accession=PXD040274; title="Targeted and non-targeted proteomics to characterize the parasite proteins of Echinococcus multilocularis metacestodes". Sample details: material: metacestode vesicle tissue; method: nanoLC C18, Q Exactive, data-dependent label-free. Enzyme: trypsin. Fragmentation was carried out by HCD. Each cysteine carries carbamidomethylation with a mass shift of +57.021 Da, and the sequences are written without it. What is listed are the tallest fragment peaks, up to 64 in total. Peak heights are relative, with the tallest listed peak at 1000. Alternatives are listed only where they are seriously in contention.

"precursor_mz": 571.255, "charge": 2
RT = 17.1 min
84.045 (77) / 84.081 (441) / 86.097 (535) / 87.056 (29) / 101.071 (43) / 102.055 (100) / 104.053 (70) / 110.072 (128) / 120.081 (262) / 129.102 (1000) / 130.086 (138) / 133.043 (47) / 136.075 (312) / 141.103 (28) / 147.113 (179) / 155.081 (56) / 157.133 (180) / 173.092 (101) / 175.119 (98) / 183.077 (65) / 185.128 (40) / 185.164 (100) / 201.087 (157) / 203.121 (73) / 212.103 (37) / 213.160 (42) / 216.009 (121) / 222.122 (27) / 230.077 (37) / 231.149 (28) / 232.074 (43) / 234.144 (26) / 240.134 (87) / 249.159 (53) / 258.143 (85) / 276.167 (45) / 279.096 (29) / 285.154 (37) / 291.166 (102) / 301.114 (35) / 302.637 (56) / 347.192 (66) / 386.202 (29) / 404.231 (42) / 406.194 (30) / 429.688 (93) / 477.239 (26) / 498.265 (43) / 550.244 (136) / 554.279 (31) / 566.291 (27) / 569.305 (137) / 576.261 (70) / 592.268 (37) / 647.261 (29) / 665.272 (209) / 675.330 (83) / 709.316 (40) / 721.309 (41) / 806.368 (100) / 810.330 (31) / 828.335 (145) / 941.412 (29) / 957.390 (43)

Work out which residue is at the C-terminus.
Lysine, K.

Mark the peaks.
y1 +K 147.11, y2 +S 234.14, y3 +G 291.17, y4 +D 406.19, y6 +GS 550.24, y7 +D 665.27, y8 +Y 828.34, y9 +L 941.41, b2 +EA 201.09, y1-18 129.10, y1-17 130.09, y7-18 647.26, y8-18 810.33, b2-18 183.08, a1 102.06, a2 173.09, immonium E-18 84.05, immonium K-17 84.08, immonium L/I 86.10, immonium Y 136.08

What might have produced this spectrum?
EALYDGSDGSK
Match confidence: near certain, 99%

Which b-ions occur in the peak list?
b2.